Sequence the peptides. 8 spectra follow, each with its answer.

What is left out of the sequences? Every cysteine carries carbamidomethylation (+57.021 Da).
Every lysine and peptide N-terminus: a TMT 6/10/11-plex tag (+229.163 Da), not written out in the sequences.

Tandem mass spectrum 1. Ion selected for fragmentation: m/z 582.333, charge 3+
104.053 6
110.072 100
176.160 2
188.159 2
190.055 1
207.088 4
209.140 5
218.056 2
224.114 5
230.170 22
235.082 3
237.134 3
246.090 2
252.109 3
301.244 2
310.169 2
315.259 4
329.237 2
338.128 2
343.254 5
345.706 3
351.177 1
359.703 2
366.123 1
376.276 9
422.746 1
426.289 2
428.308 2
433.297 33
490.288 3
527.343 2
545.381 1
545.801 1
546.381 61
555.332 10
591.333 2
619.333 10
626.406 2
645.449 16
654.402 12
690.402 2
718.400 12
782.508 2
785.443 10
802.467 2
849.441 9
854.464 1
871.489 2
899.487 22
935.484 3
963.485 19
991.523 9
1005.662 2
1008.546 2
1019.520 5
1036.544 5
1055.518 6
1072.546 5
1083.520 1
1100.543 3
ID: LM[Oxidation]EVMNHVLGK
Certainty: 0.99
Peak identities: 104.05 imm M; 110.07 imm H; 209.14 internal HV-CO; 224.11 internal NH-CO; 230.17 tag ion; 237.13 internal HV; 246.09 internal MN; 252.11 internal NH; 315.26 a1; 343.25 b1; 351.18 internal NHV; 376.28 y1; 426.29 b2-CH4SO; 433.30 y2; 490.29 b2; 546.38 y3; 555.33 b3-CH4SO; 591.33 a3; 619.33 b3; 645.45 y4; 654.40 b4-CH4SO; 690.40 a4; 718.40 b4; 782.51 y5; 785.44 b5-CH4SO; 849.44 b5; 899.49 b6-CH4SO; 935.48 a6; 963.49 b6; 1036.54 b7-CH4SO; 1072.55 a7; 1083.52 b7-NH3; 1100.54 b7

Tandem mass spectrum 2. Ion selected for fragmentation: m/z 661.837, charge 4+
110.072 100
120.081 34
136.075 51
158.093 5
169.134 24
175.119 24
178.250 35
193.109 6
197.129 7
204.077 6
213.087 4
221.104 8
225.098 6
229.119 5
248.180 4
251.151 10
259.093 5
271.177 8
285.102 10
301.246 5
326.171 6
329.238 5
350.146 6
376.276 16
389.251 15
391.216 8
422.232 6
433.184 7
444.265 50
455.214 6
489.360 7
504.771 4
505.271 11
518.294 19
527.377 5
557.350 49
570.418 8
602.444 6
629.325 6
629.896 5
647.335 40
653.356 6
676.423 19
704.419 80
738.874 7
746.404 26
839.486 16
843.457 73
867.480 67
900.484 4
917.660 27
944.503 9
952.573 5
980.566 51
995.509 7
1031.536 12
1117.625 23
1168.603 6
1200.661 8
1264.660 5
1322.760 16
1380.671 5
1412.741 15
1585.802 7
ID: VDLFYLHM[Oxidation]PDHSTPVEETLR
Certainty: 0.99
Peak identities: 110.07 imm H; 120.08 imm F; 136.08 imm Y; 158.09 y1-NH3; 169.13 internal PV-CO; 175.12 y1; 197.13 internal PV; 213.09 internal PD; 225.10 internal HS; 229.12 internal DL; 251.15 internal LH; 259.09 internal EE; 271.18 y2-NH3; 285.10 internal HM[Oxidation]; 301.25 a1; 326.17 internal PVE; 329.24 b1; 350.15 internal PDH; 389.25 y3; 422.23 y7(2+); 444.27 b2; 455.21 internal PVEE; 518.29 y4; 557.35 b3; 629.33 y5-H2O; 647.34 y5; 676.42 a4; 704.42 b4; 738.87 b10(2+); 746.40 y6; 839.49 a5; 843.46 y7; 867.48 b5; 944.50 y8; 952.57 a6; 980.57 b6; 1031.54 y9; 1117.63 b7; 1168.60 y10; 1200.66 b8-CH4SO; 1264.66 b8; 1380.67 y12; 1412.74 b10-CH4SO

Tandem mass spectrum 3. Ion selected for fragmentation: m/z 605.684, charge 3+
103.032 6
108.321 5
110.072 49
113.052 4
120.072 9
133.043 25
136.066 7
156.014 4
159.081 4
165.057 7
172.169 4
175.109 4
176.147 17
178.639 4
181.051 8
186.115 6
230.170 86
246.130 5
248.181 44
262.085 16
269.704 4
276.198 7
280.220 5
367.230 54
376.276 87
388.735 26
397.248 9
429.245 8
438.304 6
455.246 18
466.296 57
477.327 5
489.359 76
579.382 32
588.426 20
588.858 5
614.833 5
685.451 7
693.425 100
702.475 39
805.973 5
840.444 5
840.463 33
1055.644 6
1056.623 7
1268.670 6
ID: HVINM[Oxidation]CLNVIK
Certainty: 0.99
Peak identities: 110.07 imm H; 133.04 imm C(cam); 230.17 tag ion; 262.09 internal NM[Oxidation]; 367.23 b1; 376.28 y1; 438.30 a2; 466.30 b2; 489.36 y2; 579.38 b3; 588.43 y3; 685.45 y4-NH3; 693.43 b4; 702.48 y4; 840.46 b5

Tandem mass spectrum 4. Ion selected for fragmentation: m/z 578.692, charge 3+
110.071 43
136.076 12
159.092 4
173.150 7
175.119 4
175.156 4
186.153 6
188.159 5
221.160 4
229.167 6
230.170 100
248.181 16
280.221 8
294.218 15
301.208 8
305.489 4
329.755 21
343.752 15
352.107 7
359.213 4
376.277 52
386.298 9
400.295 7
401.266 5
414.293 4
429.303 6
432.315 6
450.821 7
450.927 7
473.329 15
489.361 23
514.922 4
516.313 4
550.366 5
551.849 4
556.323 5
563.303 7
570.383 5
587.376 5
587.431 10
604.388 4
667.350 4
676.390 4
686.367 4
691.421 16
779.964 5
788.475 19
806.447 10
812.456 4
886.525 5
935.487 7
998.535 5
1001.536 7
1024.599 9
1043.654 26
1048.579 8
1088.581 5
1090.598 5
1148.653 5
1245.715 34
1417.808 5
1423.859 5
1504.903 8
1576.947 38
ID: KVDETVLDK
Certainty: 0.85
Competing matches: KVDETVDLK, 0.15
Peak identities (best match): 230.17 tag ion; 294.22 b1(2+); 343.75 b2(2+); 376.28 y1; 401.27 b3(2+); 516.31 b5(2+); 587.43 b1; 604.39 y3; 1048.58 y7

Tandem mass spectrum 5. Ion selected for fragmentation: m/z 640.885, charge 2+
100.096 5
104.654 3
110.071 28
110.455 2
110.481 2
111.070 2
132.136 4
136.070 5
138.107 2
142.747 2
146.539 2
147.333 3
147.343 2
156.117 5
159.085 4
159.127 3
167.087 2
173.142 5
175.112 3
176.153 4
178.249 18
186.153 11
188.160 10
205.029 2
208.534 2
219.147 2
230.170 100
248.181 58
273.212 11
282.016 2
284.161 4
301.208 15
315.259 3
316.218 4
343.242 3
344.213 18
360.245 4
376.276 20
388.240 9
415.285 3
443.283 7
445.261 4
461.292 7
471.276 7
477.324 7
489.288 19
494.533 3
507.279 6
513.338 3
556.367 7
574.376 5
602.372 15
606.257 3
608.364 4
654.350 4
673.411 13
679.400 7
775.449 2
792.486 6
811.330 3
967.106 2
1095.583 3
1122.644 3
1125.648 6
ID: ASTLAMTK
Certainty: 0.99
Peak identities: 230.17 tag ion; 273.21 a1; 301.21 b1; 360.25 a2; 376.28 y1; 388.24 b2; 461.29 a3; 471.28 b3-H2O; 477.32 y2; 489.29 b3; 574.38 a4; 602.37 b4; 608.36 y3; 673.41 b5; 679.40 y4; 792.49 y5

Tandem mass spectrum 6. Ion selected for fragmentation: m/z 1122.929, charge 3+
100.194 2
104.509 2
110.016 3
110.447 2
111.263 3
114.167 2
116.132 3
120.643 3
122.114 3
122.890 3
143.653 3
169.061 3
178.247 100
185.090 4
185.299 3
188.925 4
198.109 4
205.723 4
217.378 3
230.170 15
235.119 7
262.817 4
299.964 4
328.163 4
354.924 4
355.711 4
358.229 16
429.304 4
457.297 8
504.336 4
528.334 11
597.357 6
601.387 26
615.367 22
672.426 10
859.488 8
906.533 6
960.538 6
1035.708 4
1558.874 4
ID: QVASPFTLIIDDPSGNSFVENPHAPQK
Certainty: 0.90
Peak identities: 230.17 tag ion; 358.23 b1; 429.30 a2; 457.30 b2; 504.34 y2; 528.33 b3; 597.36 b4-H2O; 601.39 y3; 615.37 b4; 672.43 y4; 859.49 b6; 906.53 y6; 960.54 b7

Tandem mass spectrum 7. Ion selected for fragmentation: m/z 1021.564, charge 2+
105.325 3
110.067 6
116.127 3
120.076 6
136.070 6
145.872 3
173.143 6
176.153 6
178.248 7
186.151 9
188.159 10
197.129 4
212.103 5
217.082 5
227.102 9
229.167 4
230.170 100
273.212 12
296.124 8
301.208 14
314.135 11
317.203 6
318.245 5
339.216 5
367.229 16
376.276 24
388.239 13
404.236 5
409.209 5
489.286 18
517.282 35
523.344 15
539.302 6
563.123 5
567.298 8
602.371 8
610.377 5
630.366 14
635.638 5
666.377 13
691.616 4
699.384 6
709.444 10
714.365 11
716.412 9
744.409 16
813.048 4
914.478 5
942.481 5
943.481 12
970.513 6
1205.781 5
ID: ASELNPESIYSVFK
Certainty: 0.99
Peak identities: 230.17 tag ion; 273.21 a1; 296.12 internal PES-H2O; 301.21 b1; 314.14 internal PES; 376.28 y1; 388.24 b2; 489.29 a3; 517.28 b3; 523.34 y2; 602.37 a4; 630.37 b4; 709.44 y4; 716.41 a5; 744.41 b5; 970.51 b7

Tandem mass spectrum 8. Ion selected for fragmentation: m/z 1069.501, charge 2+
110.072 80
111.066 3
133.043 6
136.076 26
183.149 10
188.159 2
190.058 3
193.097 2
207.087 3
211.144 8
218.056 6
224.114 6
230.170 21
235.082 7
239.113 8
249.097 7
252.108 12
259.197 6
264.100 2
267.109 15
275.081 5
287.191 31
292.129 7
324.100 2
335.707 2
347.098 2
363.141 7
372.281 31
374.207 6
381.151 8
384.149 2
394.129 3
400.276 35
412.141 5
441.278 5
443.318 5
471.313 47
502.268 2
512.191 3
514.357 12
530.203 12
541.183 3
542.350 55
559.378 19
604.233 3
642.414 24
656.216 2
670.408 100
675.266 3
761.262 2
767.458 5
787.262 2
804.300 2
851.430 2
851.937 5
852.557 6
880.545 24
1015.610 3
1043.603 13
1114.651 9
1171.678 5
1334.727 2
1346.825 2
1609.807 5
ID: GIAAQPLYAGYCNHENM
Certainty: 0.99
Peak identities: 110.07 imm H; 133.04 imm C(cam); 136.08 imm Y; 183.15 internal PL-CO; 211.14 internal PL; 224.11 internal NH-CO; 230.17 tag ion; 239.11 internal HE-CO; 249.10 internal HE-H2O; 252.11 internal NH; 259.20 a1; 264.10 y2; 267.11 internal HE; 275.08 internal CN; 287.19 b1; 292.13 internal YAG; 324.10 internal YC; 363.14 internal NHE-H2O; 372.28 a2; 374.21 internal PLY; 381.15 internal NHE; 400.28 b2; 412.14 internal CNH; 443.32 a3; 471.31 b3; 502.27 internal QPLY; 512.19 y4-H2O; 514.36 a4; 530.20 y4; 541.18 internal CNHE; 542.35 b4; 642.41 a5; 670.41 b5; 767.46 b6; 880.55 b7; 1015.61 a8; 1043.60 b8; 1114.65 b9; 1171.68 b10; 1334.73 b11

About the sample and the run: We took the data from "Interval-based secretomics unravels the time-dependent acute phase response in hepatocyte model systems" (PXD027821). Taxon: Homo sapiens. The study measures time-resolved protein secretion of the hepatocyte cell lines HepG2 and HepaRG after acute-phase stimulation with IL1b or IL6, using short serum-free collection windows over several days. It also tests ADAM and matrix metalloprotease inhibitors, such as TAPI-0, for their effect on cell surface shedding. Samples were multiplexed with TMT labels. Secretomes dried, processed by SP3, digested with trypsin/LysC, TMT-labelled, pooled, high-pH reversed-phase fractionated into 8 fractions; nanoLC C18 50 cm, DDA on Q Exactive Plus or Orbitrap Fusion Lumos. Digestion: trypsin.